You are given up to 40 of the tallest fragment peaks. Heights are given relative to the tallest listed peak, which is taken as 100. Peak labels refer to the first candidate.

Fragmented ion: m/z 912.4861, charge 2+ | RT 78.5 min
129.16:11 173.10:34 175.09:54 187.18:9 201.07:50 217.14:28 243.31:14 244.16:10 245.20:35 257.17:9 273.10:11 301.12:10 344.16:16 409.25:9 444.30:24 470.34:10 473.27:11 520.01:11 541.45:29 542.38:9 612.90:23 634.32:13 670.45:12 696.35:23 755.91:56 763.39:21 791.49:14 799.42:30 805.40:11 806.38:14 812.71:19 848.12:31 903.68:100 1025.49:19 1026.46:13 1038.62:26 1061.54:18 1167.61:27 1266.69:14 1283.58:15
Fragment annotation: 175.09: y1 +R; 444.30: y4 +GVL; 696.35: y6 +HD; 1038.62: y10; 520.01: y10(2+); 1167.61: y11 +E; 1266.69: y12 +V; 634.32: y12(2+); 755.91: y14(2+) +PF; 812.71: y15(2+) +L; 201.07: b2 +TV; 173.10: a2; 903.68: prec-H2O(2+)
Matches: {"TVLPFVEGGIDHDGVLR": 0.99}
PTMs: none
Chemical formula: C82H130N22O25
Monoisotopic mass: 1822.9577 Da
Bonds covered: 8 of 16
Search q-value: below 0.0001

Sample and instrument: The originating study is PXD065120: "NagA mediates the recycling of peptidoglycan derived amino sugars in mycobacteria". The sample was sourced from Mycolicibacterium smegmatis. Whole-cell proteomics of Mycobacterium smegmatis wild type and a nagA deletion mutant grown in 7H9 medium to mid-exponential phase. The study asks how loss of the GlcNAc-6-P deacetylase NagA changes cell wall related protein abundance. Protease used: trypsin. MS used: Orbitrap Fusion. Fragment masses are of low resolution, good to about 0.5 m/z.